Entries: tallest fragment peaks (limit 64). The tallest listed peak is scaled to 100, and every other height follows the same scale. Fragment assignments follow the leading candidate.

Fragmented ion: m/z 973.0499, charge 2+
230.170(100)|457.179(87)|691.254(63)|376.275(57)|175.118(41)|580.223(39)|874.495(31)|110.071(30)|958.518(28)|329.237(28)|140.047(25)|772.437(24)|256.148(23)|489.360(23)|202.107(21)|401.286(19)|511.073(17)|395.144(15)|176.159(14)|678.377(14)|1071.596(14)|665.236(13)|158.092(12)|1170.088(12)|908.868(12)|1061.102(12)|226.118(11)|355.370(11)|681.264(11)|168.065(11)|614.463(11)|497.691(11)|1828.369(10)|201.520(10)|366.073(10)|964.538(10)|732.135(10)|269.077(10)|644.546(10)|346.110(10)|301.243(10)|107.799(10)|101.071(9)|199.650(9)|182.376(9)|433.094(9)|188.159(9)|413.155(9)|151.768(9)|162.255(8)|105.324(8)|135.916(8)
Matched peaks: 376.275: y1+ +K[+229.1629], 678.377: y4+ +NMG, 874.495: y6+ +PV, 329.237: b1+ +[+229.1629]-V, 772.437: b6+, 958.518: b7+ +W, 1071.596: b8+ +L, 301.243: a1+, 964.538: precursor-NH3++, 230.170: whole tag
Candidates, best first: {"[+229.1629]-VGGSLEWLPVNMGK[+229.1629]": "90%"}
Calculated mass: 1944.0908 Da | Mass error: -2.9 ppm | Intensity explained: 31% | Bonds covered: 6 of 13 | Species: Nematostella vectensis | Precursor neutral mass: 1944.085 Da | Residues whose order the peaks leave open: G2-E6, P9-V10, N11-G13

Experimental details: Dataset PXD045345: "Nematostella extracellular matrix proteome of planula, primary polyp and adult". Organism: Nematostella vectensis. The sample: material: decellularized mesoglea (extracellular matrix). Protein digestion was performed with trypsin. The instrument in this experiment was Q Exactive.